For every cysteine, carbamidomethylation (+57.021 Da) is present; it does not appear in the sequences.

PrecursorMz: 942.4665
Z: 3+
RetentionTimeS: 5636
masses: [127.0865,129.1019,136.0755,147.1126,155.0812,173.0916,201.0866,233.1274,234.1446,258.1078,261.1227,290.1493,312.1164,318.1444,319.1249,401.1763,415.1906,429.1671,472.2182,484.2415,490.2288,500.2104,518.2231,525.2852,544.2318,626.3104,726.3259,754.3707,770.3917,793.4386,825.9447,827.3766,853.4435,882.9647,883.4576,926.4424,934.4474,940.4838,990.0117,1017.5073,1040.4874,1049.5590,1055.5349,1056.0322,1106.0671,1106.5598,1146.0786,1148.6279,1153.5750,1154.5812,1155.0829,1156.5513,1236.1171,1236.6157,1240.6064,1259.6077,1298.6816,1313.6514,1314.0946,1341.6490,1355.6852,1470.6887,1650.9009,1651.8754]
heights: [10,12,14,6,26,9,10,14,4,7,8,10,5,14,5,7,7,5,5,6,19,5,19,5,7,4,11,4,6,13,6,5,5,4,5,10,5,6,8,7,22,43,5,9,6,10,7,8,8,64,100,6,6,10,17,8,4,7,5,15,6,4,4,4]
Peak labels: y1 (147.11); y2 (234.14); y4 (484.24); y6 (626.31); y7 (754.37); y8 (853.44); y10 (1049.56); y10++ (525.29); y11 (1148.63); y16++ (825.94); y17++ (882.96); y18++ (940.48); y19++ (990.01); y20++ (1055.53); y21++ (1106.07); y22++ (1154.58); y23++ (1236.12); b2 (201.09); b3 (258.11); b5 (518.22); y1-H2O (129.10); y22-NH3++ (1146.08); b5-H2O (500.21); a2 (173.09); a5 (490.23); int GPY (318.14); imm Y (136.08); y20++ 13C (1056.03); y21++ 13C (1106.56); y22++ 13C (1155.08); y23++ 13C (1236.62)
Proposed peptide: AEGPYPTMVDNPGGYKVPVVQAASYSK, 99%
Mods: none; Formula: C127H193N31O40S; Theoretical neutral mass: 2824.3742 Da; Precursor error: +1.2 ppm; Share of listed intensity explained: 61%; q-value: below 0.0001; Observed mass: 2824.378 Da; Residues whose order the peaks leave open: A1-E2, P12-K16, P18-V19, S24-Y25

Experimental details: Peptides were generated by digestion with trypsin. These are HCD spectra acquired on Orbitrap Exploris 480.